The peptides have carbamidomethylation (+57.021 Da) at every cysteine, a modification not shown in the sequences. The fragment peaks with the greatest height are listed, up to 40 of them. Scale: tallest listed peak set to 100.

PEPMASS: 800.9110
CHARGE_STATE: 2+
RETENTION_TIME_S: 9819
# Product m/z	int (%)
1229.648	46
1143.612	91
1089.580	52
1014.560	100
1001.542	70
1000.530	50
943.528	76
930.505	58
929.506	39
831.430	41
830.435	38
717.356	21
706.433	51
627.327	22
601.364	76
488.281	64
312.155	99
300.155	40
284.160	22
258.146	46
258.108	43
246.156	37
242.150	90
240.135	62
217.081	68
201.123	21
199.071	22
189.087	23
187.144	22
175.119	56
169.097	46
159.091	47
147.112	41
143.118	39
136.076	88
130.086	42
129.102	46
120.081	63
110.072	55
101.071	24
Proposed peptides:
1. DTLQEANDILNNLK, probability 99%
Modified residues: none; Mass error: -1.9 ppm; Matched intensity: 39%; Protein's organism: Homo sapiens; Precursor neutral mass: 1599.807 Da; Stretches of unproven order: D1-T2, L3-Q4, N7-I9, N11-L13
Matched peaks:
  147.112 y(1)
  488.281 y(4)
  601.364 y(5)
  943.528 y(8)
  1014.560 y(9)
  1143.612 y(10)
  217.081 b(2)
  129.102 y(1)-H2O
  130.086 y(1)-NH3
  627.327 y(11)-H2O^2
  199.071 b(2)-H2O
  312.155 b(3)-H2O
  189.087 a(2)
  101.071 immonium Q

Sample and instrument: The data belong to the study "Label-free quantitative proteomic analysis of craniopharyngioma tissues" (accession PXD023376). The sample was sourced from Homo sapiens. Sample details: material: tumor tissue; clinical group: papillary craniopharyngioma. For digestion, trypsin was used. The instrument was Q Exactive Plus, and the fragmentation method was HCD.